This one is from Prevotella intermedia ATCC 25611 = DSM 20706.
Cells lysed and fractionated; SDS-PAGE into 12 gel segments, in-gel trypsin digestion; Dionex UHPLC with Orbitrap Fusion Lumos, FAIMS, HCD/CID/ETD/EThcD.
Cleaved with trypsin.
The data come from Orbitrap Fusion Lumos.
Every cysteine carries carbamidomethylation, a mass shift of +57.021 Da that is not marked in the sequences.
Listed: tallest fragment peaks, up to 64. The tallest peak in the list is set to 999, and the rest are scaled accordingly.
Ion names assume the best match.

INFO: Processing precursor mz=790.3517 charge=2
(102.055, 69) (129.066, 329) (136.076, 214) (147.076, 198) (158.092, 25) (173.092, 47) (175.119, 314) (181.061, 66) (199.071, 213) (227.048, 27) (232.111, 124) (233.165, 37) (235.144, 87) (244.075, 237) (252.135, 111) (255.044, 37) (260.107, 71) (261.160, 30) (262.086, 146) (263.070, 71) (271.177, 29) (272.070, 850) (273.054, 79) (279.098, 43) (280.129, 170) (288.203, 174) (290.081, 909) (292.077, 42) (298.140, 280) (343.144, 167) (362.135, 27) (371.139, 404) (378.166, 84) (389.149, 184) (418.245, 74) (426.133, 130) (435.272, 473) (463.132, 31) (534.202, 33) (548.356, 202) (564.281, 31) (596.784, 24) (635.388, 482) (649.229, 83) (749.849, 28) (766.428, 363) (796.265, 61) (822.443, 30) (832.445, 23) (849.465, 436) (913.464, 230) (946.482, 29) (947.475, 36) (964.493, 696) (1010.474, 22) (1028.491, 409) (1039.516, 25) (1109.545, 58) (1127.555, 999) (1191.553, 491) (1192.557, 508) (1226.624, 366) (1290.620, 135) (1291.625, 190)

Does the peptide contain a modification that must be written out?
Yes. Modification entry: oxidation on M6.

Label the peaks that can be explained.
a1 102.055
Imm-Y 136.076
y1-NH3 158.092
y1 175.119
int CV-CO 232.111
int IF-CO 233.165
int CV 260.107
int IF 261.160
a2 262.086
int DM[Oxidation] 263.070
y2-NH3 271.177
b2-H2O 272.070
int YD 279.098
y2 288.203
b2 290.081
b3-H2O 371.139
int VYD 378.166
b3 389.149
y3-NH3 418.245
int YDM[Oxidation] 426.133
y3 435.272
b4-H2O 534.202
y4 548.356
y5 635.388
b5-H2O 649.229
y6 766.428
b6-H2O 796.265
y7-CH4SO 849.465
y7 913.464
y8-CH4SO 964.493
y8-H2O 1010.474
y8 1028.491
y9-CH4SO 1127.555
y9 1191.553
y9 13C 1192.557
y10-CH4SO 1226.624
y10 1290.620
y10 13C 1291.625

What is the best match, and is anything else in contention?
{"ECVYDM[Oxidation]MSIFLR": 0.99}

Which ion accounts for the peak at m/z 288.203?
m/z: 288.203 | Ion: y2 | Description: the last 2 residues (LR), charge 1+

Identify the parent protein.
DUF3108 domain-containing protein (PIOMA14_I_1356, A0A0S3UK38), residues 154 to 165; it is shared, with other genes numbering 13.